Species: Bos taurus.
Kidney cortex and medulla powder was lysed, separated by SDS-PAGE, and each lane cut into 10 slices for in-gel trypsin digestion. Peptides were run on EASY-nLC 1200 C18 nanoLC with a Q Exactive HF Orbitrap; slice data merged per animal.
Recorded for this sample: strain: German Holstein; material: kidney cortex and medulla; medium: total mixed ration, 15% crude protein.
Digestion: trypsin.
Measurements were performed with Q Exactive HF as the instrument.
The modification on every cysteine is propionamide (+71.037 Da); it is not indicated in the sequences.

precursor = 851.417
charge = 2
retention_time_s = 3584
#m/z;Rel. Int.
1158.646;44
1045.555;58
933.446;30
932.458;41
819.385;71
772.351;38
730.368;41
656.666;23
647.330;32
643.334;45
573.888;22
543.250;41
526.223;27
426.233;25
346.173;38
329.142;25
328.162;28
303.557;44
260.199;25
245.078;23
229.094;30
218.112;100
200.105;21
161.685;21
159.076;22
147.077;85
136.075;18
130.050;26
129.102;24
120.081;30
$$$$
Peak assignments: 147.077 y1 | 218.112 y2 | 346.173 y3 | 643.334 y6 | 730.368 y7 | 159.076 b2 | 772.351 b8 | 130.050 y1-NH3 | 200.105 y2-H2O | 328.162 y3-H2O | 329.142 y3-NH3 | 426.233 int. PTVQ
Peptide: SAADELNASLSPTVQAQ (good, 90%)
PTMs: none; Chemical formula: C70H116N20O29; Theoretical neutral mass: 1700.8217 Da; Bond coverage: 7 of 16; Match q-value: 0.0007; Protein's organism: Bos taurus; Observed mass: 1700.819 Da; Peptide ends: one end was not made by the enzyme; Order not fixed by the main ion series: S1-A2, A3-A8, S9-L10, P12-V14